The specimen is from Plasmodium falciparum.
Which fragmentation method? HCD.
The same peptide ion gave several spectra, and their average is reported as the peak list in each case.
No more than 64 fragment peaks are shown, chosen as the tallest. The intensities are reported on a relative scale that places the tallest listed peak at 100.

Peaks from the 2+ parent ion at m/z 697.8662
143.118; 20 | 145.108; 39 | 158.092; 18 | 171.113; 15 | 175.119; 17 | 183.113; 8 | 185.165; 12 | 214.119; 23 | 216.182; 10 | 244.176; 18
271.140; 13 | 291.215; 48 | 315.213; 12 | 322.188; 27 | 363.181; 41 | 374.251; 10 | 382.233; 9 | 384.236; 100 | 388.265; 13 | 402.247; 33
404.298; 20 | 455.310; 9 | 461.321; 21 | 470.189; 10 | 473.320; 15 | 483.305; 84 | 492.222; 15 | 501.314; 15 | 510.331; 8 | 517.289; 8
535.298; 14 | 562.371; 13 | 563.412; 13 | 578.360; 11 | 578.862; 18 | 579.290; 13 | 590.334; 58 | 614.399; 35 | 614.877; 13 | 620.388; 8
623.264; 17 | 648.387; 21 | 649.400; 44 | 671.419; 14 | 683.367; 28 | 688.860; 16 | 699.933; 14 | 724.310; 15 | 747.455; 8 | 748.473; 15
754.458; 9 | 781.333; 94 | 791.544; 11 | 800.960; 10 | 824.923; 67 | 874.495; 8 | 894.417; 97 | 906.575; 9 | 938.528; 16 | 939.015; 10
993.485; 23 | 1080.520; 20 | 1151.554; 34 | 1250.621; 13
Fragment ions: 384.236 (b3-18), 894.417 (y8), 781.333 (y7), 483.305 (b4-18), 363.181 (y3), 145.108 (intact tag), 614.399 (b5), 1151.554 (y11), 402.247 (b3), 993.485 (y9), 143.118 (LG-28 internal), 1080.520 (y10), 244.176 (b1), 158.092 (y1-17), 623.264 (y5), 175.119 (y1), 688.860 (precursor-18(2+)), 492.222 (y4), 171.113 (LG internal), 724.310 (y6), 473.320 (a4), 501.314 (b4), 671.419 (b6), 315.213 (b2), 216.182 (a1), 374.251 (a3), 754.458 (b7-18)
Top candidate: [iTRAQ4plex]-VASVLGTMEMGR (confidence 0.99)
Matched intensity: 56%